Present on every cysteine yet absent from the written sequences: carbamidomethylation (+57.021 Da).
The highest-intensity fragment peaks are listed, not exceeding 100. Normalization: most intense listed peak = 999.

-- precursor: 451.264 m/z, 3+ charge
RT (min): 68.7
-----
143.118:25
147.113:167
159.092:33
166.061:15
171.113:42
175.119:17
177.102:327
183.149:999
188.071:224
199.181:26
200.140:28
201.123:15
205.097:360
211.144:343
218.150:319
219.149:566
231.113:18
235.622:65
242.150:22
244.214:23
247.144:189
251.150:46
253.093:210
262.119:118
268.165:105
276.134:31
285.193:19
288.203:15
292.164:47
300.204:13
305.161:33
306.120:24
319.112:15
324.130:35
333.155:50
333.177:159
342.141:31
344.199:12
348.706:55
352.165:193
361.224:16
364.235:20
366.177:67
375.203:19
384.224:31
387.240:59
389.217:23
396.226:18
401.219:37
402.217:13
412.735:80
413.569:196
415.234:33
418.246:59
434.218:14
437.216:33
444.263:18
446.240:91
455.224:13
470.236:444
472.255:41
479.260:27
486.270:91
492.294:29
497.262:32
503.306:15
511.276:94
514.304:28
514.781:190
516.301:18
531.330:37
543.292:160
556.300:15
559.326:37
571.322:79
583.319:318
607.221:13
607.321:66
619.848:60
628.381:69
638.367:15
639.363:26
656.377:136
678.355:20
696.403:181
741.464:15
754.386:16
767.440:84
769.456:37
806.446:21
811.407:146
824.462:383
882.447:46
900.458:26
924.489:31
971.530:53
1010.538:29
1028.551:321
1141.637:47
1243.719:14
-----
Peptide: IPIGFGALIHDAK
Estimated confidence: very strong
PTMs: none; Molecular formula: C64H102N16O16; Theoretical neutral mass: 1350.7660 Da; Matched intensity: 73%; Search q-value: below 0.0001; Protein: Peptidase C1A papain C-terminal domain-containing protein (EHI_152220, C4LSR0); Protein positions: 174-186; Organism: Entamoeba histolytica; Neutral mass: 1350.770 Da; Residues the ladder does not order: none
What each peak is: 183.149 a2; 470.236 y4; 824.462 y8; 205.097 internal GF; 211.144 b2; 177.102 internal GF-CO; 1028.551 y10; 218.150 y2; 583.319 y5; 253.093 internal HD; 413.569 y12^3; 514.781 y10^2; 696.403 y6; 147.113 y1; 543.292 internal PIGFGA; 333.177 y3; 656.377 b7; 262.119 internal GFG; 268.165 internal PIG; 486.270 y9^2; 767.440 y7; 412.735 y8^2; 571.322 y11^2; 628.381 a7; 366.177 internal IHD; 235.622 y4^2; 619.848 y12^2; 348.706 y6^2; 971.530 y9; 333.155 internal GFGA; 1141.637 y11; 292.164 y5^2; 251.150 internal IH; 171.113 internal IG; 472.255 internal PIGFG; 769.456 b8; 324.130 internal HDA; 415.234 internal PIGF; 437.216 internal IHDA; 276.134 internal FGA; 384.224 y7^2; 1010.538 y10-H2O; 200.140 y2-H2O; 479.260 internal LIHD; 143.118 internal IG-CO; 389.217 internal FGAL; 242.150 internal GAL; 806.446 y8-H2O; 364.235 internal LIH; 375.203 internal IGFG; 741.464 a8; 638.367 b7-H2O; 201.123 y2-NH3

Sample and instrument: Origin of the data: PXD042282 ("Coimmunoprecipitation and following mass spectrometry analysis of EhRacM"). Material from Entamoeba histolytica HM-1:IMSS was analysed. Recorded for this sample: strain: HM-1:IMSS; material: trophozoites; genotype: HA-EhRacM overexpression; treatment: DSP crosslinking; medium: BIS medium; extract: anti-HA co-immunoprecipitation eluate. Protein cleavage by trypsin. The spectra were recorded on Orbitrap Fusion Lumos.